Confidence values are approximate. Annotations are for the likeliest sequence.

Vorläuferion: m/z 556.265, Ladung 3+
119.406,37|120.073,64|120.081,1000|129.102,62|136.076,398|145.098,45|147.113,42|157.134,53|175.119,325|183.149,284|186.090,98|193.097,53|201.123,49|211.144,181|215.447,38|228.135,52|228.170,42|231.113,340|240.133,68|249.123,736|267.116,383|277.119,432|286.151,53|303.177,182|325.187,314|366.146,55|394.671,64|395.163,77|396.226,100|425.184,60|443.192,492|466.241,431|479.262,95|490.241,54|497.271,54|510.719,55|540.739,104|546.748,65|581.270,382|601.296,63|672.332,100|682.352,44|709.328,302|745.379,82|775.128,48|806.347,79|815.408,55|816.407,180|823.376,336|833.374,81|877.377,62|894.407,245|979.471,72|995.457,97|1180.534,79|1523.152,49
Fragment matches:
120.08  Imm-F
249.12  a_2
277.12  b_2
466.24  y_3
136.08  Imm-Y
581.27  y_4
823.38  y_6
175.12  y_1
325.19  internal PLN
709.33  y_5
183.15  internal PL-CO
894.41  y_7
303.18  y_2
211.14  internal PL
672.33  b_6
396.23  internal PLNA
186.09  internal NA
995.46  y_8
806.35  y_6-NH3
1180.53  y_10
601.30  b_5
877.38  y_7-NH3
497.27  internal PLNAT
286.15  y_2-NH3
228.14  internal LN
Peptide call: FEPLNATANQDYQR
Confidence in the match: 0.99
Mods: none; Monoisotopic mass: 1665.7747 Da; Explained intensity: 68%; Bond coverage: 11 of 13; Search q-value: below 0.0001; From protein: Endolytic peptidoglycan transglycosylase RlpA (rlpA, Q8XBQ1); Position in protein: 50-63; Organism: Escherichia coli; Observed mass: 1665.773 Da

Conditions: Species listed for the study: Escherichia coli and Bacillus subtilis subsp. subtilis 6051-HGW. The sample was digested using trypsin. Recorded with HCD fragmentation (instrument: Q Exactive Plus).